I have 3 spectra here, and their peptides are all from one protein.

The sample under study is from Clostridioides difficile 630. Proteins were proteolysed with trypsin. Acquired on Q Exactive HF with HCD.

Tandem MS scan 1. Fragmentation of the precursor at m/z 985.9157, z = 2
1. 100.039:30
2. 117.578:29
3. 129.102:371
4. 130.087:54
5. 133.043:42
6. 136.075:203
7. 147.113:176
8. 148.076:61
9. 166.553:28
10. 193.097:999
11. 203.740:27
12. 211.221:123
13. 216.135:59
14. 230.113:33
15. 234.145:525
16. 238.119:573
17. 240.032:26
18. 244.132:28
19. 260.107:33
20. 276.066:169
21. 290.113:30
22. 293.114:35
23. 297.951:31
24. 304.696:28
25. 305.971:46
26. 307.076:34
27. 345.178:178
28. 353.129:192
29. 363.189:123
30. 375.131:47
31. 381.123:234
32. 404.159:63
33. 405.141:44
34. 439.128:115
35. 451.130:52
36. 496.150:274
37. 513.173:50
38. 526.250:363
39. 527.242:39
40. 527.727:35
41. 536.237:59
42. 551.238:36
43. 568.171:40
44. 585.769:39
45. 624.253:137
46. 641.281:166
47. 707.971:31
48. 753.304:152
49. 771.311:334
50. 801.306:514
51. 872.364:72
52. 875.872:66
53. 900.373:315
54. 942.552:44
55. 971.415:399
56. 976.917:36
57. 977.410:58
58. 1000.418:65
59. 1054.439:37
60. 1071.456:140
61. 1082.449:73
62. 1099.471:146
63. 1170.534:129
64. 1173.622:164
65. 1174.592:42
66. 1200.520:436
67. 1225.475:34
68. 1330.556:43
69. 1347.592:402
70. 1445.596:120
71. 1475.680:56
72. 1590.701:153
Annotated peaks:
y1+ +K: 147.113
y2+ +S: 234.145
y3+ +E: 363.189
y4+ +Y: 526.250
y5+ +D: 641.281
y6+ +C[+57.0215]: 801.306
y7+ +V: 900.373
y8+ +A: 971.415
y9+ +Q: 1099.471
y10+ +T: 1200.520
y11+ +F: 1347.592
y12+ +K: 1475.680
y13+ +D: 1590.701
y14++ +C[+57.0215]: 875.872
b2+ +[+57.0215]-YC[+57.0215]: 381.123
b3+ +D: 496.150
b4+ +K: 624.253
b5+ +F: 771.311
b6+ +T: 872.364
b7+ +Q: 1000.418
b8+ +A: 1071.456
b8++: 536.237
b9+ +V: 1170.534
b9++: 585.769
b10+ +C[+57.0215]: 1330.556
b11+ +D: 1445.596
y1-H2O+: 129.102
y1-NH3+: 130.087
y2-H2O+: 216.135
y3-H2O+: 345.178
y9-NH3+: 1082.449
b5-H2O+: 753.304
b8-NH3+: 1054.439
b8-NH3++: 527.727
a1+: 193.097
a2+: 353.129
precursor-H2O++: 976.917
precursor-NH3++: 977.410
internal-TQ: 230.113
internal-VC[+57.0215]: 260.107
internal-C[+57.0215]D: 276.066
internal-YE: 293.114
internal-VC[+57.0215]D: 375.131
internal-C[+57.0215]DK: 404.159
internal-C[+57.0215]DY: 439.128
internal-C[+57.0215]DYE: 568.171
imm. C(cam): 133.043
imm. Y: 136.075
Best hit: [+57.0215]-YC[+57.0215]DKFTQAVC[+57.0215]DYESK [85%]

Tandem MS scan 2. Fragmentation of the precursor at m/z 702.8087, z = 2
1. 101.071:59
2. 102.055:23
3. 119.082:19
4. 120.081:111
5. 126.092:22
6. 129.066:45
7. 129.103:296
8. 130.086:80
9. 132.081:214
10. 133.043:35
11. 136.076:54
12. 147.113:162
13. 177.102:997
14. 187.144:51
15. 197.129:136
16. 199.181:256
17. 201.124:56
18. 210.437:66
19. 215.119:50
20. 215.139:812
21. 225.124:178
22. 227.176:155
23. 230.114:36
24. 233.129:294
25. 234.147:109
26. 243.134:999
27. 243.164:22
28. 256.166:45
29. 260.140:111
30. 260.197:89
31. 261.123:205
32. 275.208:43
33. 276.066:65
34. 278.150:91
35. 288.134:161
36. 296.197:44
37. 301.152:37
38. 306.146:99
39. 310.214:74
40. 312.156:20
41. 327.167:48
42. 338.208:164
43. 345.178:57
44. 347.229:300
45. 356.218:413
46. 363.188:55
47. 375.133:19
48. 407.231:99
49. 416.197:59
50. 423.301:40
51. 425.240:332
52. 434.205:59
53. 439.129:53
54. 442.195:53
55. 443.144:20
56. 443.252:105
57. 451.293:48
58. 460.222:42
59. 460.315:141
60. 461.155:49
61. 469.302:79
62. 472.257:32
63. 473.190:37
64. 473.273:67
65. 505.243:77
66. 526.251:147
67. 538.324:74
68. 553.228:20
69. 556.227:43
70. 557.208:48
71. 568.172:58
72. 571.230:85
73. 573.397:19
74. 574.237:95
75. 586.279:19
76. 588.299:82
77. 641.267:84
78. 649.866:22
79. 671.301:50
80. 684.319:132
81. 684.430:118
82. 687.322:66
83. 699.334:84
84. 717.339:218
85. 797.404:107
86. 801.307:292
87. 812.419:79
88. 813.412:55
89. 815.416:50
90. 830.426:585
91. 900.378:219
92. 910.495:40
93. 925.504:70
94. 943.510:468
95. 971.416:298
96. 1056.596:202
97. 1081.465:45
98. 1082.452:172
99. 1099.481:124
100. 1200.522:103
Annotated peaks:
y1+ +K: 147.113
y2+ +S: 234.147
y3+ +E: 363.188
y4+ +Y: 526.251
y6+ +C[+57.0215]D: 801.307
y7+ +V: 900.378
y8+ +A: 971.416
y9+ +Q: 1099.481
y10+ +T: 1200.522
b2+ +[+57.0215]-FT: 306.146
b3+ +Q: 434.205
b4+ +A: 505.243
y1-H2O+: 129.103
y1-NH3+: 130.086
y3-H2O+: 345.178
y9-H2O+: 1081.465
y9-NH3+: 1082.452
b2-H2O+: 288.134
b3-H2O+: 416.197
a1+: 177.102
a2+: 278.150
internal-TQA: 301.152
internal-VC[+57.0215]D: 375.133
internal-C[+57.0215]DY: 439.129
internal-C[+57.0215]DYE: 568.172
imm. Q: 101.071
imm. E: 102.055
imm. F: 120.081
imm. C(cam): 133.043
imm. Y: 136.076
Best hit: [+57.0215]-FTQAVC[+57.0215]DYESK [85%]

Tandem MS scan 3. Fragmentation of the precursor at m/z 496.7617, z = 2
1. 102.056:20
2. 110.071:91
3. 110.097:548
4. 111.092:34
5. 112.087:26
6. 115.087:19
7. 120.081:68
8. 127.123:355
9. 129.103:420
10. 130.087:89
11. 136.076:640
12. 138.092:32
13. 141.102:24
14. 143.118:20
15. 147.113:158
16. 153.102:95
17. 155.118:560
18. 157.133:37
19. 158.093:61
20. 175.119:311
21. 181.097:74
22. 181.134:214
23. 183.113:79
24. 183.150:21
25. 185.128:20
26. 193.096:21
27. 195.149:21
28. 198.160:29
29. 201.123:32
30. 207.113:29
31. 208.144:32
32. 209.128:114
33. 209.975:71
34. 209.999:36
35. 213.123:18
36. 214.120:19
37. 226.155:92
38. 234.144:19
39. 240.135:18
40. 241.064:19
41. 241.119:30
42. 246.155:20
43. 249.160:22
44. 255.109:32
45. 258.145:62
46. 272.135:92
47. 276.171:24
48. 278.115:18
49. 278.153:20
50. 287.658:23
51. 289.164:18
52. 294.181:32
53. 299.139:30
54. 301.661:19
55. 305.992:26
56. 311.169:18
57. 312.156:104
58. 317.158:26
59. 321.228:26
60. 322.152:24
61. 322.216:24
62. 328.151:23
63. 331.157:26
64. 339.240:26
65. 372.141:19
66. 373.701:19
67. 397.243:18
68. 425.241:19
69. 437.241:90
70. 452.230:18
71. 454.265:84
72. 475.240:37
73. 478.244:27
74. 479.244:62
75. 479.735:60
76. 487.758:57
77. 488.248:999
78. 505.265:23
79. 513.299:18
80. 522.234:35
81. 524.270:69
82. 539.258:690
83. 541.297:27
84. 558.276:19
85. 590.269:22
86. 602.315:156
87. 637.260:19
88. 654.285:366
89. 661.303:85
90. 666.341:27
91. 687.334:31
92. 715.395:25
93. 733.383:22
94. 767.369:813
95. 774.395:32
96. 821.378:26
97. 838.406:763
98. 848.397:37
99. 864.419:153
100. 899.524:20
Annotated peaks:
y1+ +R: 175.119
y2+ +N: 289.164
y3+ +Y: 452.230
y4+ +S: 539.258
y5+ +D: 654.285
y6+ +L: 767.369
y7+ +A: 838.406
b1+ +[+26.0157]-K: 155.118
b2+ +A: 226.155
b3+ +L: 339.240
b4+ +D: 454.265
b5+ +S: 541.297
y1-NH3+: 158.093
y2-NH3+: 272.135
y4-NH3+: 522.234
y5-NH3+: 637.260
y7-NH3+: 821.378
b2-H2O+: 208.144
b2-NH3+: 209.128
b3-H2O+: 321.228
b3-NH3+: 322.216
b4-NH3+: 437.241
b5-NH3+: 524.270
b6-NH3+: 687.334
a1+: 127.123
a2+: 198.160
precursor-H2O++: 487.758
precursor-NH3++: 488.248
internal-AL-CO: 157.133
internal-AL: 185.128
internal-YN: 278.115
imm. R-NH3: 112.087
imm. Y: 136.076
Best hit: [+26.0157]-KALDSYNR [90%]

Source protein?
Spore coat peptide assembly protein CotF (cotF, Q189E5).

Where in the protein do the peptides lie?
KALDSYNR (34-41), YCDKFTQAVCDYESK (42-56), FTQAVCDYESK (46-56).

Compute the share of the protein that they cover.
covered=23; length=87 residues; coverage=26%